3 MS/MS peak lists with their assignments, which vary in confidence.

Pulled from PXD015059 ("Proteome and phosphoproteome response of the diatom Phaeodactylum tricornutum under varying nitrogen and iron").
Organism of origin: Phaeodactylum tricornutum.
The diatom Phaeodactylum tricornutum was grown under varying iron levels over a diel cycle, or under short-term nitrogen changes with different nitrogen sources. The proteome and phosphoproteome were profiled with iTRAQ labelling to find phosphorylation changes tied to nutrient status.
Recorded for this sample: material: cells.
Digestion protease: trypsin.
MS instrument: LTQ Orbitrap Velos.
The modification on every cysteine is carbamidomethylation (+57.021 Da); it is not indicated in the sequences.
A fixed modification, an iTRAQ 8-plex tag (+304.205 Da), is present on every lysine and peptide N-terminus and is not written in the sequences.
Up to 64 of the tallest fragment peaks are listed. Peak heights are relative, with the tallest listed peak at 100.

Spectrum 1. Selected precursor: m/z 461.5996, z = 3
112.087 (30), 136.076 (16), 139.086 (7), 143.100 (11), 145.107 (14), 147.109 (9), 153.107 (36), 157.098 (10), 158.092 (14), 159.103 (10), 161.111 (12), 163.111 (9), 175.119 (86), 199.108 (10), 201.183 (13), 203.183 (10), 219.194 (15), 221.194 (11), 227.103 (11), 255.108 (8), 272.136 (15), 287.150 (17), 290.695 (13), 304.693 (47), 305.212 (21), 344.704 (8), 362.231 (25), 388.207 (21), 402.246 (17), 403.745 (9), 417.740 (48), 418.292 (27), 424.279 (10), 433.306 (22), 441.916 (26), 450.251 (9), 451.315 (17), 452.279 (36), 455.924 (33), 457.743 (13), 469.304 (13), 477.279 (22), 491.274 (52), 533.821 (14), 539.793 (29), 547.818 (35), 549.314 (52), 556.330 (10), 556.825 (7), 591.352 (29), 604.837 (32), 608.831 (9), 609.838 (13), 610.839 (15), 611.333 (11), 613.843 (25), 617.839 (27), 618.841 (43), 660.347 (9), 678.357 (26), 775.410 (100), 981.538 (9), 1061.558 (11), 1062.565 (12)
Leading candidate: FRPEFLNR, confident
Modifications: only the fixed ones | Monoisotopic mass: 1381.7773 Da | Protein's organism: Phaeodactylum tricornutum | Measured neutral mass: 1381.777 Da
Peak annotations:
112.087 30 R-NH3 immonium
136.076 16 unassigned
139.086 7 unassigned
143.100 11 unassigned
145.107 14 unassigned
147.109 9 unassigned
153.107 36 unassigned
157.098 10 unassigned
158.092 14 y1-NH3
159.103 10 unassigned
161.111 12 unassigned
163.111 9 unassigned
175.119 86 y1
199.108 10 PE-CO internal
201.183 13 unassigned
203.183 10 unassigned
219.194 15 unassigned
221.194 11 unassigned
227.103 11 PE internal
255.108 8 unassigned
272.136 15 y2-NH3
287.150 17 unassigned
290.695 13 unassigned
304.693 47 b2++
305.212 21 whole tag
344.704 8 b3-NH3++
362.231 25 unassigned
388.207 21 y6++
402.246 17 y3
403.745 9 unassigned
417.740 48 b4++
418.292 27 unassigned
424.279 10 a1
433.306 22 unassigned
441.916 26 unassigned
450.251 9 unassigned
451.315 17 unassigned
452.279 36 b1
455.924 33 precursor-NH3+++
457.743 13 y7-NH3++
469.304 13 unassigned
477.279 22 unassigned
491.274 52 b5++
533.821 14 unassigned
539.793 29 unassigned
547.818 35 b6++
549.314 52 y4
556.330 10 unassigned
556.825 7 unassigned
591.352 29 b2-NH3
604.837 32 b7++
608.831 9 unassigned
609.838 13 unassigned
610.839 15 unassigned
611.333 11 unassigned
613.843 25 unassigned
617.839 27 unassigned
618.841 43 unassigned
660.347 9 y5-H2O
678.357 26 y5
775.410 100 y6
981.538 9 b5
1061.558 11 unassigned
1062.565 12 unassigned

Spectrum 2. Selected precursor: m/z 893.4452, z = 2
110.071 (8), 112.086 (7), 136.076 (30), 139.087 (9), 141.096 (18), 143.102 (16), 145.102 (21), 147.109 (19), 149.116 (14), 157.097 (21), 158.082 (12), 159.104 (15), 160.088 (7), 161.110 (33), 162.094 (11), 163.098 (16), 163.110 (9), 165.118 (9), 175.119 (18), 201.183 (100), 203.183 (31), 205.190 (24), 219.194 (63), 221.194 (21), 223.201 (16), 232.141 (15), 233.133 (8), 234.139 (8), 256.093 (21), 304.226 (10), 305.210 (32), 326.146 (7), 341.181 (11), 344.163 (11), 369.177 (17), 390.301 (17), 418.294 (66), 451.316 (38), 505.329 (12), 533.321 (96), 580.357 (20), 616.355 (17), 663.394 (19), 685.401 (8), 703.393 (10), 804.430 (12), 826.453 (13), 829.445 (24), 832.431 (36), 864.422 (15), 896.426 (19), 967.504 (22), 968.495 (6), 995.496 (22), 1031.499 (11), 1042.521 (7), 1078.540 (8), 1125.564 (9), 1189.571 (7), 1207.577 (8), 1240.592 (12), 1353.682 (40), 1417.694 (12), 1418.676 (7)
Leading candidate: LDM(+15.99)SEYM(+15.99)EK, tentative; else IDM(+15.99)SEYM(+15.99)EK, tentative
Measured neutral mass: 1784.876 Da
Peak annotations for the first candidate:
110.071 8 unassigned
112.086 7 unassigned
136.076 30 Y immonium
139.087 9 unassigned
141.096 18 unassigned
143.102 16 unassigned
145.102 21 unassigned
147.109 19 unassigned
149.116 14 unassigned
157.097 21 unassigned
158.082 12 unassigned
159.104 15 unassigned
160.088 7 unassigned
161.110 33 unassigned
162.094 11 unassigned
163.098 16 unassigned
163.110 9 unassigned
165.118 9 unassigned
175.119 18 unassigned
201.183 100 unassigned
203.183 31 unassigned
205.190 24 unassigned
219.194 63 unassigned
221.194 21 unassigned
223.201 16 unassigned
232.141 15 unassigned
233.133 8 unassigned
234.139 8 unassigned
256.093 21 unassigned
304.226 10 unassigned
305.210 32 whole tag
326.146 7 unassigned
341.181 11 unassigned
344.163 11 unassigned
369.177 17 unassigned
390.301 17 a1
418.294 66 b1
451.316 38 y1
505.329 12 a2
533.321 96 b2
580.357 20 y2
616.355 17 b3-CH4SO
663.394 19 y3-CH4SO
685.401 8 unassigned
703.393 10 b4-CH4SO
804.430 12 unassigned
826.453 13 y4-CH4SO
829.445 24 unassigned
832.431 36 b5-CH4SO
864.422 15 unassigned
896.426 19 b5
967.504 22 unassigned
968.495 6 unassigned
995.496 22 b6-CH4SO
1031.499 11 unassigned
1042.521 7 unassigned
1078.540 8 unassigned
1125.564 9 unassigned
1189.571 7 y7-CH4SO
1207.577 8 unassigned
1240.592 12 unassigned
1353.682 40 unassigned
1417.694 12 unassigned
1418.676 7 unassigned

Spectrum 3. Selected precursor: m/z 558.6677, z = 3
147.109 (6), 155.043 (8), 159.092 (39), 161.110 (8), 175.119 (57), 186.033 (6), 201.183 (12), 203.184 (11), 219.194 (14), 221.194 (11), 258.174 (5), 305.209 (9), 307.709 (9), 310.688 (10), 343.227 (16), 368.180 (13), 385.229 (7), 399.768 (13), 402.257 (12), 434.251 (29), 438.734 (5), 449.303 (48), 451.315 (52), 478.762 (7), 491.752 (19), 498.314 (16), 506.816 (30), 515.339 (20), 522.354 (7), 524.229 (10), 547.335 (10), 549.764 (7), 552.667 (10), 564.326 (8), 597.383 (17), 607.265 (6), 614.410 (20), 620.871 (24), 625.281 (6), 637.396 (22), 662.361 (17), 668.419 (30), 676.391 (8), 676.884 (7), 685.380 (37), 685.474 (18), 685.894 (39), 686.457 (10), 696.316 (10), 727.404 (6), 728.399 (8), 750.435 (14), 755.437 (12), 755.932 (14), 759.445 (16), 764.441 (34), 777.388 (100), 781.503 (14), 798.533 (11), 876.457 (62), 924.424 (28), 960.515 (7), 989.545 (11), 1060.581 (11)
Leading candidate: EIDDVIAVLARR, confident
Modifications: only the fixed ones | Monoisotopic mass: 1672.9779 Da | Protein's organism: Phaeodactylum tricornutum | Measured neutral mass: 1672.981 Da
Peak annotations:
147.109 6 unassigned
155.043 8 unassigned
159.092 39 unassigned
161.110 8 unassigned
175.119 57 y1
186.033 6 unassigned
201.183 12 unassigned
203.184 11 unassigned
219.194 14 unassigned
221.194 11 unassigned
258.174 5 y4++
305.209 9 unassigned
307.709 9 y5++
310.688 10 unassigned
343.227 16 y6++
368.180 13 unassigned
385.229 7 y3-NH3
399.768 13 y7++
402.257 12 y3
434.251 29 b1
438.734 5 unassigned
449.303 48 y8++
451.315 52 unassigned
478.762 7 unassigned
491.752 19 unassigned
498.314 16 y4-NH3
506.816 30 y9++
515.339 20 y4
522.354 7 unassigned
524.229 10 unassigned
547.335 10 b2
549.764 7 unassigned
552.667 10 precursor-H2O+++
564.326 8 y10++
597.383 17 y5-NH3
607.265 6 unassigned
614.410 20 y5
620.871 24 y11++
625.281 6 unassigned
637.396 22 unassigned
662.361 17 b3
668.419 30 y6-NH3
676.391 8 unassigned
676.884 7 unassigned
685.380 37 unassigned
685.474 18 unassigned
685.894 39 unassigned
686.457 10 unassigned
696.316 10 unassigned
727.404 6 unassigned
728.399 8 unassigned
750.435 14 b11++
755.437 12 unassigned
755.932 14 unassigned
759.445 16 unassigned
764.441 34 unassigned
777.388 100 b4
781.503 14 y7-NH3
798.533 11 y7
876.457 62 b5
924.424 28 unassigned
960.515 7 unassigned
989.545 11 b6
1060.581 11 b7